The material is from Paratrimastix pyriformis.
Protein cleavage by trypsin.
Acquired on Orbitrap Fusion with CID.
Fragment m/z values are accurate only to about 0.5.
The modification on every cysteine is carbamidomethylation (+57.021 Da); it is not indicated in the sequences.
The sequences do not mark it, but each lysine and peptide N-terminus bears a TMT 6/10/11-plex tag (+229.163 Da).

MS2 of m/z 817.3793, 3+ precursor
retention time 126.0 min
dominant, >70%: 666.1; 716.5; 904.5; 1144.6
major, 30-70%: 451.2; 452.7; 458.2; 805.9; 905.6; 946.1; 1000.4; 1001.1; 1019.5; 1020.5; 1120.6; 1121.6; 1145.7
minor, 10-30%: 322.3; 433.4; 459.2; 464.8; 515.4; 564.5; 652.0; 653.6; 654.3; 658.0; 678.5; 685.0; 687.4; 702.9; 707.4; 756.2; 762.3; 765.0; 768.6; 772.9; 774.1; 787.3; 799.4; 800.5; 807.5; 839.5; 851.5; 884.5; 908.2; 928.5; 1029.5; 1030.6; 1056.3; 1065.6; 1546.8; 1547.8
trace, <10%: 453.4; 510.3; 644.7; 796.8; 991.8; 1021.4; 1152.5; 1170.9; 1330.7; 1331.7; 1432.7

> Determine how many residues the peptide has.
It has 18 residues.

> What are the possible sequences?
EVPEDETDWTDPENLEFR
Chance of being right: 0.99
Close rivals: none in contention

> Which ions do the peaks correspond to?
322.3 -> y2, 451.2 -> y3, 452.7 -> y7(2+), 458.2 -> b2, 459.2 -> b2 iso1, 510.3 -> y8(2+), 564.5 -> y4, 654.3 -> y10(2+), 666.1 -> b9(2+), 678.5 -> y5, 707.4 -> b10-18(2+), 716.5 -> b10(2+), 762.3 -> y12(2+), 765.0 -> b11-18(2+), 799.4 -> b5, 807.5 -> y6, 904.5 -> y7, 905.6 -> y7 iso1, 928.5 -> b6, 1000.4 -> b15(2+), 1019.5 -> y8, 1020.5 -> y8 iso1, 1029.5 -> b7, 1030.6 -> b7 iso1, 1120.6 -> y9, 1144.6 -> b8, 1145.7 -> b8 iso1, 1330.7 -> b9, 1546.8 -> b11, 1547.8 -> b11 iso1

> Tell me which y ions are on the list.
y2, y3, y4, y5, y6, y7, y8, y9, y10 and y12.

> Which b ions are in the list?
b2, b5, b6, b7, b8, b9, b10, b11 and b15.

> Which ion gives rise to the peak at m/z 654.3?
The peak at m/z 654.3 belongs to y10(2+), i.e. the last 10 residues (WTDPENLEFR), charge 2+.

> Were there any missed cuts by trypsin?
No site was missed.